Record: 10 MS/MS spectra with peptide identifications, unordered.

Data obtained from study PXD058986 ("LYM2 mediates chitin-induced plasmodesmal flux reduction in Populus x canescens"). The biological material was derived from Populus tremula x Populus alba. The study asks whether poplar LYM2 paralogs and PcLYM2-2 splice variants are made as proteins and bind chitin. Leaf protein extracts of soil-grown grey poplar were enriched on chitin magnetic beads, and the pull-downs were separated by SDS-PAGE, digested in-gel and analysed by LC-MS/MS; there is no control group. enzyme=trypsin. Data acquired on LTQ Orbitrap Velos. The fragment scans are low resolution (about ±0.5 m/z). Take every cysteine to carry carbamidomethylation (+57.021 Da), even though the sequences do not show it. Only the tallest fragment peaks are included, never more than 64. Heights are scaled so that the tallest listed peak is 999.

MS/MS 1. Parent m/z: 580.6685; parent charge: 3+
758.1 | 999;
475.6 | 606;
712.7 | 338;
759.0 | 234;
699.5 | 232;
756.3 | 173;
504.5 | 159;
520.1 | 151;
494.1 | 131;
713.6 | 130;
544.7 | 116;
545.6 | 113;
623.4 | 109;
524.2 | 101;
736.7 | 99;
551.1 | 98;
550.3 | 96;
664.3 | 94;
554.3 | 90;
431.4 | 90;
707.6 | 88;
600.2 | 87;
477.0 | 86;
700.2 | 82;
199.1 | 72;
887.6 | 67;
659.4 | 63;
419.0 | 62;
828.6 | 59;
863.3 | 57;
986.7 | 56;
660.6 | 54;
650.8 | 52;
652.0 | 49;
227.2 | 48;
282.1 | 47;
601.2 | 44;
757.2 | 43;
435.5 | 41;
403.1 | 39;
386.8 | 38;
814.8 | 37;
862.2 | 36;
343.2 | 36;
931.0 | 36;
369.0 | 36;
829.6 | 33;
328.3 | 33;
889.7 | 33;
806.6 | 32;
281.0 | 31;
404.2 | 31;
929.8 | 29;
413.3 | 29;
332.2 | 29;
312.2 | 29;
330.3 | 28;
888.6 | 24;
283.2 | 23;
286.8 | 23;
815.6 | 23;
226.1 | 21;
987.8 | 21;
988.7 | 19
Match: QTSPQVIVDLLDVGKK (confident, 99%)
PTMs: none
Molecular formula: C77H134N20O25
Precursor mass error: +0.4 ppm
Explained intensity: 38%
Annotation: 332.2 -> y3 | 413.3 -> y4-H2O | 431.4 -> y4 | 475.6 -> y13+++ or b9-H2O++ | 494.1 -> y9++ | 504.5 -> y14+++ | 524.2 -> b5-H2O | 550.3 -> y10++ | 600.2 -> y11++ | 623.4 -> b6-H2O | 659.4 -> y6 | 664.3 -> y12++ | 712.7 -> y13++ | 756.3 -> y14++ | 806.6 -> y15++ | 887.6 -> y8 | 888.6 -> y8 13C | 986.7 -> y9 | 987.8 -> y9 13C

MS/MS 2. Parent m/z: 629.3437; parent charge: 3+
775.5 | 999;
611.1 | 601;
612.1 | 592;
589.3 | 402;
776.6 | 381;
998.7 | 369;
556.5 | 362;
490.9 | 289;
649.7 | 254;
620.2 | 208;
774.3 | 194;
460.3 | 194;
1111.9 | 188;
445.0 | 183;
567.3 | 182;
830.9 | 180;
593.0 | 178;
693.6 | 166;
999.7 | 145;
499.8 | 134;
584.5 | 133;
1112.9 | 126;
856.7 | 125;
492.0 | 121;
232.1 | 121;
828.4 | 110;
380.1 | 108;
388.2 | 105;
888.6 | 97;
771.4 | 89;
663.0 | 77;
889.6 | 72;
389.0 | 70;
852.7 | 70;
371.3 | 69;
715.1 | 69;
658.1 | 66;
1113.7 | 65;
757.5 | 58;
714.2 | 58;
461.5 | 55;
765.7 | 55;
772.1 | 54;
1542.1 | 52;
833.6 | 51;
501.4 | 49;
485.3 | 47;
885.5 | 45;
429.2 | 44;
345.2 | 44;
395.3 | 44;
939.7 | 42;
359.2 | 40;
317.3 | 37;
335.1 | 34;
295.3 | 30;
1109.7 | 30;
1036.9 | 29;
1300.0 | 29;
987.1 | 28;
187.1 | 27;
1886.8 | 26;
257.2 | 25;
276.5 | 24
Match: LLLPNAAASFLWEDIGR (confident, 99%)
PTMs: none
Molecular formula: C88H136N22O24
Precursor mass error: -0.3 ppm
Explained intensity: 60%
Annotation: 232.1 -> y2 | 295.3 -> y5++ | 345.2 -> y3 | 388.2 -> y6++ | 445.0 -> y7++ | 460.3 -> y4 | 461.5 -> y4 13C | 490.9 -> b10-H2O++ | 499.8 -> b10++ | 556.5 -> b11++ | 589.3 -> y5 | 649.7 -> b12++ | 693.6 -> b7 | 714.2 -> b13++ | 757.5 -> y6-H2O | 771.4 -> b14++ | 774.3 -> y14++ | 775.5 -> y6 | 776.6 -> y6 13C | 828.4 -> b15++ | 833.6 -> b9-H2O | 856.7 -> b16++ | 888.6 -> y7 | 998.7 -> b10 | 999.7 -> b10 13C | 1111.9 -> b11 | 1112.9 -> b11 13C | 1542.1 -> b14

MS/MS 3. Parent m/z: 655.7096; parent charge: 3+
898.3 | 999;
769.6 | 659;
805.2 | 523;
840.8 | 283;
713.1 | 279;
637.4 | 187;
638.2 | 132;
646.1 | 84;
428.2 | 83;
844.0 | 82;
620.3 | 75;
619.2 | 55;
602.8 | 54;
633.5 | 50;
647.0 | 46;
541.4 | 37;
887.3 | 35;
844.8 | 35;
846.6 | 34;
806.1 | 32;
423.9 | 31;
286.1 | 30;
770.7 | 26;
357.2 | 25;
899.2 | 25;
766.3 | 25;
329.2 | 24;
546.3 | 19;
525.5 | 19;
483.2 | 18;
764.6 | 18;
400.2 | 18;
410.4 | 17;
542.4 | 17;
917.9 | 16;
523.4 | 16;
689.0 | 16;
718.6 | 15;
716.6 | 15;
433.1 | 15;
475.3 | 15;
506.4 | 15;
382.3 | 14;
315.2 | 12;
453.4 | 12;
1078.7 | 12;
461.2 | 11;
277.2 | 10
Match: GLDAAINDLALITGQRPVK (fairly confident, 90%)
PTMs: none
Molecular formula: C86H149N25O27
Precursor mass error: +0.8 ppm
Explained intensity: 74%
Annotation: 286.1 -> b3 | 329.2 -> a4 | 357.2 -> b4 | 428.2 -> b5 | 541.4 -> b6 | 542.4 -> b6 13C | 637.4 -> b7-H2O | 713.1 -> y13++ | 769.6 -> y14++ | 805.2 -> y15++ | 840.8 -> y16++ | 898.3 -> y17++

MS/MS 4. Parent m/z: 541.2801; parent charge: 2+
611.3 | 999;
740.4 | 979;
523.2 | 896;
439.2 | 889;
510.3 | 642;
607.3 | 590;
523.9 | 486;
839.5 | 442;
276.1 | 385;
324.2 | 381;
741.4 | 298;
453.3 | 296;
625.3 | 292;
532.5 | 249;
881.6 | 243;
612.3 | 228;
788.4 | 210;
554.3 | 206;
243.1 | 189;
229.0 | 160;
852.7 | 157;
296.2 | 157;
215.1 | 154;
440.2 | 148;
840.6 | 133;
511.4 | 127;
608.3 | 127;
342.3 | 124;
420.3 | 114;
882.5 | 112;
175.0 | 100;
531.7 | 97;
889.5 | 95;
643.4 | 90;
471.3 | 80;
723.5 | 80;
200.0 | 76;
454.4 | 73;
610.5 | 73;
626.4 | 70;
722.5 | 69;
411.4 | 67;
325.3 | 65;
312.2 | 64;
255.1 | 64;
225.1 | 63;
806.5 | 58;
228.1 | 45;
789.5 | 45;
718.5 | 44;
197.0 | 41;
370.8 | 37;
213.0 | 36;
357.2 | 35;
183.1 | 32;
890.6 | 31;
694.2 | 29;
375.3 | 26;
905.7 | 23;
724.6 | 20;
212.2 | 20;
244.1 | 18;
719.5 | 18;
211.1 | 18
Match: ELVETAYTR (confident, 99%)
PTMs: none
Molecular formula: C47H76N12O17
Precursor mass error: +0.5 ppm
Explained intensity: 67%
Annotation: 175.0 -> y1 | 215.1 -> a2 | 225.1 -> b2-H2O | 243.1 -> b2 | 276.1 -> y2 | 324.2 -> b3-H2O | 342.3 -> b3 | 370.8 -> y6++ | 420.3 -> y7++ | 439.2 -> y3 | 440.2 -> y3 13C | 453.3 -> b4-H2O | 454.4 -> b4-H2O 13C | 471.3 -> b4 | 510.3 -> y4 | 511.4 -> y4 13C | 532.5 -> prec-H2O++ | 554.3 -> b5-H2O | 611.3 -> y5 | 612.3 -> y5 13C | 625.3 -> b6-H2O | 626.4 -> b6-H2O 13C | 643.4 -> b6 | 740.4 -> y6 | 741.4 -> y6 13C | 788.4 -> b7-H2O | 789.5 -> b7-H2O 13C | 806.5 -> b7 | 839.5 -> y7 | 840.6 -> y7 13C | 889.5 -> b8-H2O | 890.6 -> b8-H2O 13C

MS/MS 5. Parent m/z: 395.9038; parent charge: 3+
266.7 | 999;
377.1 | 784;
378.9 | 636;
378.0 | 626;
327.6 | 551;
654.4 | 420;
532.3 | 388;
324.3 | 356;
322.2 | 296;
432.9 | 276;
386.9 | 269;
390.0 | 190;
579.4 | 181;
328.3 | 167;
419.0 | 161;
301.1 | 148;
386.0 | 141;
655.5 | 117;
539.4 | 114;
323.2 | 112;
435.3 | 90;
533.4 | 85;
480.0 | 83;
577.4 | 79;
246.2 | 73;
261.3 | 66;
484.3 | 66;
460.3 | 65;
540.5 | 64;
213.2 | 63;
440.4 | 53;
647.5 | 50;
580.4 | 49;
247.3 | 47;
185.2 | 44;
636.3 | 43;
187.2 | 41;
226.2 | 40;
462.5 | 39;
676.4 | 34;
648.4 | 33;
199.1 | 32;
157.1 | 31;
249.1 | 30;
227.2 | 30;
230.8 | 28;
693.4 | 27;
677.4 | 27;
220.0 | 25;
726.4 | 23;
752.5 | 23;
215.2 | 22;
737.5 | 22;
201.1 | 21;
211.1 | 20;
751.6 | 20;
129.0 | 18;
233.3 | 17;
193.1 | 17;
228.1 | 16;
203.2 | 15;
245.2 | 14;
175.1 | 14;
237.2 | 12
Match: KPLTVDPIFR (confident, 99%)
PTMs: none
Molecular formula: C56H92N14O14
Precursor mass error: -1.8 ppm
Explained intensity: 47%
Annotation: 157.1 -> y1-H2O | 175.1 -> y1 | 226.2 -> b2 | 266.7 -> y4++ | 322.2 -> y2 | 324.3 -> y5++ | 327.6 -> b6++ | 390.0 -> prec-H2O+++ | 432.9 -> b8++ | 435.3 -> y3 | 440.4 -> b4 | 532.3 -> y4 | 533.4 -> y4 13C | 539.4 -> b5 | 636.3 -> b6-H2O | 654.4 -> b6 | 655.5 -> b6 13C

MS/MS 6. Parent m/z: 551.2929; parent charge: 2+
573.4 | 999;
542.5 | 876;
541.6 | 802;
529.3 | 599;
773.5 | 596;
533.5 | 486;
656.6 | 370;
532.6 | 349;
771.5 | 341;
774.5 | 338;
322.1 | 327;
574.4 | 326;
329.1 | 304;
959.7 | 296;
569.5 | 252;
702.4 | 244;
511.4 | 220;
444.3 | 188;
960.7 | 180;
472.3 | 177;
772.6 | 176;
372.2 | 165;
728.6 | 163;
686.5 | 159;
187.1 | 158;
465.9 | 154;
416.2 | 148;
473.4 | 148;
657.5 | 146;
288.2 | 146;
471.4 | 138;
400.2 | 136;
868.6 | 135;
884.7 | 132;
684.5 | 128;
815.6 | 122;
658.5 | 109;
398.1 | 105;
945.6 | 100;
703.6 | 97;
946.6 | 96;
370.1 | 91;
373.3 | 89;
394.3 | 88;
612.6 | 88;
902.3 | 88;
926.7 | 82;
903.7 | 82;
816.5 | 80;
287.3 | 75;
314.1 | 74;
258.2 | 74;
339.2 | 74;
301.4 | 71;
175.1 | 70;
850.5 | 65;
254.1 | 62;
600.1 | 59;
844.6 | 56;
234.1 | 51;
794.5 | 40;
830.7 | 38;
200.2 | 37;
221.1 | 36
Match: AAGESIPELSK (confident, 99%)
PTMs: none
Molecular formula: C47H80N12O18
Precursor mass error: -0.1 ppm
Explained intensity: 43%
Annotation: 200.2 -> b3 | 234.1 -> y2 | 287.3 -> y5++ | 329.1 -> b4 | 416.2 -> b5 | 511.4 -> b6-H2O | 529.3 -> b6 | 542.5 -> prec-H2O++ | 573.4 -> y5 | 574.4 -> y5 13C | 686.5 -> y6 | 773.5 -> y7 | 774.5 -> y7 13C | 850.5 -> b9-H2O | 868.6 -> b9 | 959.7 -> y9 | 960.7 -> y9 13C

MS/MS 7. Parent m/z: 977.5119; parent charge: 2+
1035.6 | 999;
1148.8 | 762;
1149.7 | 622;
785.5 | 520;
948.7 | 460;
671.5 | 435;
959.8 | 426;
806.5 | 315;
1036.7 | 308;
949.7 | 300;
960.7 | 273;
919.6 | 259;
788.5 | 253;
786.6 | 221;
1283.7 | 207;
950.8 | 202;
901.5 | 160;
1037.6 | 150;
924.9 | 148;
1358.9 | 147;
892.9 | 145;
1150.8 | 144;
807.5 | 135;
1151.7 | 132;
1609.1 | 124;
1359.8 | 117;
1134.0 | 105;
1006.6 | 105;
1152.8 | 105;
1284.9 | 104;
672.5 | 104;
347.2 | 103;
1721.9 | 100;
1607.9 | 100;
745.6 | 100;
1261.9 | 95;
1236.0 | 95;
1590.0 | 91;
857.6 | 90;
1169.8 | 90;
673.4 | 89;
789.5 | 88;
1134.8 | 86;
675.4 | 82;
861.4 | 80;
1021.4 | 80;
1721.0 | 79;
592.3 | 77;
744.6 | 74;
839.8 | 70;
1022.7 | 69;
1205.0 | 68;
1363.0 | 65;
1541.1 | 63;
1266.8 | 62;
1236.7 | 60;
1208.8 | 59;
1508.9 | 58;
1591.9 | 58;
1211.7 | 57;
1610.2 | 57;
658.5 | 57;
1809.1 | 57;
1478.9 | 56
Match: LTDFDTILSYNPQVLSK (confident, 99%)
PTMs: none
Molecular formula: C89H140N20O29
Precursor mass error: -0.1 ppm
Explained intensity: 67%
Annotation: 347.2 -> y3 | 592.3 -> b5 | 671.5 -> y6 | 672.5 -> y6 13C | 675.4 -> b6-H2O | 785.5 -> y7 | 786.6 -> y7 13C | 788.5 -> b7-H2O | 789.5 -> b7-H2O 13C | 806.5 -> b7 | 807.5 -> b7 13C | 901.5 -> b8-H2O | 919.6 -> b8 | 948.7 -> y8 | 949.7 -> y8 13C | 1006.6 -> b9 | 1035.6 -> y9 | 1036.7 -> y9 13C | 1148.8 -> y10 | 1149.7 -> y10 13C | 1169.8 -> b10 | 1261.9 -> y11 | 1266.8 -> b11-NH3 | 1283.7 -> b11 | 1363.0 -> y12 | 1508.9 -> b13 | 1590.0 -> b14-H2O | 1607.9 -> b14 | 1609.1 -> b14 13C | 1721.0 -> b15 | 1721.9 -> y15-H2O

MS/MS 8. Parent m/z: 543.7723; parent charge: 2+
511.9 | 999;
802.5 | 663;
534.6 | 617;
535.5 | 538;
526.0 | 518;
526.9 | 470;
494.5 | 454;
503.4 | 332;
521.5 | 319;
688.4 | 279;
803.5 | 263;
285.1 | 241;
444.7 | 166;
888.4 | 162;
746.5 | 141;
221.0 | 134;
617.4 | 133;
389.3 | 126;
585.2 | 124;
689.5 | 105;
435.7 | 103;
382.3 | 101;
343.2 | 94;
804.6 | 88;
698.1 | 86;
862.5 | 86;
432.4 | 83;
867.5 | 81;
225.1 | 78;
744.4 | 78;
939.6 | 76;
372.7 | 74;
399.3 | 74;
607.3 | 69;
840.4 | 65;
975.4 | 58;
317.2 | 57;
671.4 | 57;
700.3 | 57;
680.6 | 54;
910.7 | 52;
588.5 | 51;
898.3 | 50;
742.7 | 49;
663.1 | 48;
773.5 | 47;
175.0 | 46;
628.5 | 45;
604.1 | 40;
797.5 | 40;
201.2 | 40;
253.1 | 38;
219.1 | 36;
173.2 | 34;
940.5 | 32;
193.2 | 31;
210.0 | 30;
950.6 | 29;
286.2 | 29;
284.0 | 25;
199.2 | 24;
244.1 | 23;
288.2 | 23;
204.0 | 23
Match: M(ox)HNADITLR (confident, 99%)
PTMs: oxidation on M1
Molecular formula: C44H75N15O15S
Precursor mass error: +1.2 ppm
Explained intensity: 32%
Annotation: 175.0 -> y1 | 285.1 -> b2 | 288.2 -> y2 | 382.3 -> b3-NH3 | 389.3 -> y3 | 399.3 -> b3 | 534.6 -> prec-H2O++ | 585.2 -> b5 | 617.4 -> y5 | 671.4 -> y6-NH3 | 688.4 -> y6 | 689.5 -> y6 13C | 802.5 -> y7 | 803.5 -> y7 13C | 939.6 -> y8 | 940.5 -> y8 13C

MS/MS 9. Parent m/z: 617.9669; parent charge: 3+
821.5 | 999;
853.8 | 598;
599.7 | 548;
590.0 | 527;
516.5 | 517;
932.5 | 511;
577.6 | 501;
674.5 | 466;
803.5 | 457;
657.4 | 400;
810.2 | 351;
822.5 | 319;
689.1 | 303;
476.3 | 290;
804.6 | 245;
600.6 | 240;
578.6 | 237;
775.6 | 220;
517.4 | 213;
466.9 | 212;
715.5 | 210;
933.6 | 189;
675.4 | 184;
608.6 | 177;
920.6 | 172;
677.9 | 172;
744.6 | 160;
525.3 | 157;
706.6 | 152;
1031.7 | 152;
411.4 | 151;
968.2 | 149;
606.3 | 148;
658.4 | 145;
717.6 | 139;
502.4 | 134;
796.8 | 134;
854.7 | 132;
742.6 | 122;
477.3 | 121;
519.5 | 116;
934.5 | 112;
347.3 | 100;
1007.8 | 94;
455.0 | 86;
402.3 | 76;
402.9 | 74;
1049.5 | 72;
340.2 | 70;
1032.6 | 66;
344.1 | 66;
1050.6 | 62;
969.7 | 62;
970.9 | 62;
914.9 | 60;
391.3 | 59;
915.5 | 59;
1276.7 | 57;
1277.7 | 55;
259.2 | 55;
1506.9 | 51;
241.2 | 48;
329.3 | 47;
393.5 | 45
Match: LENFGIEEVDETELSK (confident, 99%)
PTMs: none
Molecular formula: C80H126N18O32
Precursor mass error: +0.2 ppm
Explained intensity: 63%
Annotation: 340.2 -> b3-NH3 | 347.3 -> y3 | 411.4 -> y7++ | 466.9 -> b8++ | 476.3 -> y4 or a4 | 516.5 -> b9++ | 525.3 -> y9++ | 577.6 -> y5 | 578.6 -> y5 13C | 590.0 -> y10++ | 674.5 -> b6 | 675.4 -> b6 13C | 689.1 -> b12++ | 706.6 -> y6 | 744.6 -> b13-H2O++ | 803.5 -> b7 | 804.6 -> b7 13C | 810.2 -> b14++ | 821.5 -> y7 | 822.5 -> y7 13C | 853.8 -> b15++ | 915.5 -> b8-NH3 | 920.6 -> y8 | 932.5 -> b8 | 933.6 -> b8 13C | 1031.7 -> b9 | 1049.5 -> y9

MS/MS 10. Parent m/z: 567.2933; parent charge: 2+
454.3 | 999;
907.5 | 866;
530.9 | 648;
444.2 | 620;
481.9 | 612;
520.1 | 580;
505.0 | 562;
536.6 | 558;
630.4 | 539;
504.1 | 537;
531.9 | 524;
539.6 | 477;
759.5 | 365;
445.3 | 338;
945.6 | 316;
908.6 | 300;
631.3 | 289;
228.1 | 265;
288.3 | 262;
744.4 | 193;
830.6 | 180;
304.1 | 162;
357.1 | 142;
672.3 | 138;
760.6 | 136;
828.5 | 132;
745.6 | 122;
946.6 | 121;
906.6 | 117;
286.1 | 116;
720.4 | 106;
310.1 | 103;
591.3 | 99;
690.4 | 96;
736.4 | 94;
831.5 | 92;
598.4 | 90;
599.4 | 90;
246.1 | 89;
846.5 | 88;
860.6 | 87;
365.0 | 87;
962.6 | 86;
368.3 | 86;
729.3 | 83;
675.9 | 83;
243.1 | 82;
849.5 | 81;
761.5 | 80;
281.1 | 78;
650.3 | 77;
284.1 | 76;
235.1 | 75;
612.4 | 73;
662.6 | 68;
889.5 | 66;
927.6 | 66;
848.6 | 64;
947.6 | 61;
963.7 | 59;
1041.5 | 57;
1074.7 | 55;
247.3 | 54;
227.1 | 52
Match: TSDAESVGVLR (confident, 99%)
PTMs: none
Molecular formula: C46H80N14O19
Precursor mass error: -0.3 ppm
Explained intensity: 30%
Annotation: 286.1 -> b3-H2O | 288.3 -> y2 | 304.1 -> b3 | 357.1 -> b4-H2O | 444.2 -> y4 | 591.3 -> b6 | 612.4 -> y6-H2O | 630.4 -> y6 | 631.3 -> y6 13C | 672.3 -> b7-H2O | 690.4 -> b7 | 729.3 -> b8-H2O | 759.5 -> y7 | 760.6 -> y7 13C | 828.5 -> b9-H2O | 830.6 -> y8 | 831.5 -> y8 13C | 846.5 -> b9 | 927.6 -> y9-H2O | 945.6 -> y9 | 946.6 -> y9 13C